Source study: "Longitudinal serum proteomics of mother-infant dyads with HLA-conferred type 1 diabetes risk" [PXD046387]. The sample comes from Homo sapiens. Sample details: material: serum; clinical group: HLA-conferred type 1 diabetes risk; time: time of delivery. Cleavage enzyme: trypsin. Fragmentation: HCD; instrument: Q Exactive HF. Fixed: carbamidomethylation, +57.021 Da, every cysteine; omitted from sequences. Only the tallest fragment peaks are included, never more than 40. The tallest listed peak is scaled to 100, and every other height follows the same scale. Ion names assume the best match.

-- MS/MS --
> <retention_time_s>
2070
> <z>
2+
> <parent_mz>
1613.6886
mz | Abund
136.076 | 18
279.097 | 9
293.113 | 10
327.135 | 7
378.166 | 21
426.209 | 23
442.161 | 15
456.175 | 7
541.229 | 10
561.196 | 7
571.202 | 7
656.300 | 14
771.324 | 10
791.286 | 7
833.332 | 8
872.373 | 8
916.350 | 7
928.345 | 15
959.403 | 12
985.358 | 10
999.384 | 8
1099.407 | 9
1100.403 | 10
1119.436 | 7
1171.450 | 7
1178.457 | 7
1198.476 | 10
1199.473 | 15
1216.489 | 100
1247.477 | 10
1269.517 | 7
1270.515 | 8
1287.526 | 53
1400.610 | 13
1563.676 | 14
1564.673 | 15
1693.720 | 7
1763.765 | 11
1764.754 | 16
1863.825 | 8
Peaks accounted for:
| m/z | ion |
|---|---|
| 426.21 | y4 |
| 656.30 | y6 |
| 771.32 | y7 |
| 872.37 | y8 |
| 959.40 | y9 |
| 1119.44 | y10 |
| 1216.49 | y11 |
| 1287.53 | y12 |
| 1400.61 | y13 |
| 1563.68 | y14 |
| 1763.77 | y16 |
| 378.17 | b3 |
| 541.23 | b4 |
| 833.33 | b6 |
| 1178.46 | b9 |
| 1198.48 | y11-H2O |
| 1199.47 | y11-NH3 |
| 1269.52 | y12-H2O |
| 1247.48 | b10-H2O |
| 279.10 | internal YD |
| 293.11 | internal YE |
| 327.14 | internal YY |
| 442.16 | internal YDY |
| 456.18 | internal YYE |
| 561.20 | internal PCSTD |
| 571.20 | internal DYYE |
| 136.08 | Y immonium |
| 1270.52 | y12-H2O isotope |
| 1564.67 | y14 isotope |
| 1764.75 | y16 isotope |
Suggested sequence: VYDYYETDESVVAEYIAPCSTDTEHGNV
Confidence: 99%
Modified residues: only the fixed ones | Formula: C140H200N32O54S | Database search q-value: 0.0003 | Protein's organism: Homo sapiens | Order taken from the database: V1-D3, Y5-E6, T7-E9, S10-V12, A13-E14, T23-E24, H25-V28